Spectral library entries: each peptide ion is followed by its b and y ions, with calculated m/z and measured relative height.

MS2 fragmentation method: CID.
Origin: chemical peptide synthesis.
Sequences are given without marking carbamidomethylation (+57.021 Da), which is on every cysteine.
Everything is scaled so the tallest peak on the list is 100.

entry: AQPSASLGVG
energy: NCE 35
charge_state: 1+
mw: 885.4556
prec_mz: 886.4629
data:
- [455.225, 2, "b5"]
- [542.257, 3, "b6"]
- [655.341, 19, "b7"]
- [687.367, 41, "y8"]
- [712.362, 11, "b8"]
- [811.431, 100, "b9"]

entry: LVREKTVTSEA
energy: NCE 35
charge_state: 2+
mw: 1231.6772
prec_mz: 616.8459
data:
- [213.160, 4, "b2"]
- [219.098, 5, "y2"]
- [306.130, 9, "y3"]
- [313.703, 2, "b5 2+"]
- [364.227, 2, "b6 2+"]
- [369.261, 13, "b3"]
- [407.177, 16, "y4"]
- [413.761, 9, "b7 2+"]
- [432.719, 4, "y8 2+"]
- [464.285, 28, "b8 2+"]
- [498.303, 28, "b4"]
- [506.246, 9, "y5"]
- [507.801, 30, "b9 2+"]
- [510.770, 12, "y9 2+"]
- [560.304, 7, "y10 2+"]
- [572.322, 77, "b10 2+"]
- [607.293, 55, "y6"]
- [626.398, 36, "b5"]
- [727.446, 17, "b6"]
- [735.388, 7, "y7"]
- [826.515, 100, "b7"]
- [864.431, 7, "y8"]
- [927.562, 33, "b8"]
- [1014.594, 11, "b9"]
- [1020.532, 6, "y9"]

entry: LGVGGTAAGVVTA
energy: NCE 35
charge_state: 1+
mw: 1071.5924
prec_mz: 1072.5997
data:
- [517.298, 6, "y6"]
- [556.309, 8, "b7"]
- [588.335, 4, "y7"]
- [627.346, 10, "b8"]
- [684.367, 10, "b9"]
- [689.383, 2, "y8"]
- [746.404, 10, "y9"]
- [783.436, 86, "b10"]
- [882.504, 100, "b11"]
- [902.494, 22, "y11"]
- [983.552, 100, "b12"]

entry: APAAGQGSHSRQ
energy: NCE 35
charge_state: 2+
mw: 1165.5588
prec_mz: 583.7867
data:
- [169.097, 2, "b2"]
- [240.134, 14, "b3"]
- [303.178, 9, "y2"]
- [311.171, 10, "b4"]
- [368.193, 6, "b5"]
- [389.186, 2, "b9 2+"]
- [390.210, 22, "y3"]
- [400.194, 5, "y7 2+"]
- [428.705, 6, "y8 2+"]
- [432.702, 1, "b10 2+"]
- [464.223, 32, "y9 2+"]
- [496.251, 18, "b6"]
- [499.742, 41, "y10 2+"]
- [510.752, 100, "b11 2+"]
- [527.268, 34, "y4"]
- [548.268, 69, "y11 2+"]
- [553.273, 40, "b7"]
- [614.300, 11, "y5"]
- [640.305, 6, "b8"]
- [671.322, 40, "y6"]
- [777.364, 19, "b9"]
- [799.381, 16, "y7"]
- [856.402, 35, "y8"]
- [864.396, 4, "b10"]
- [927.439, 22, "y9"]
- [998.476, 16, "y10"]
- [1020.497, 10, "b11"]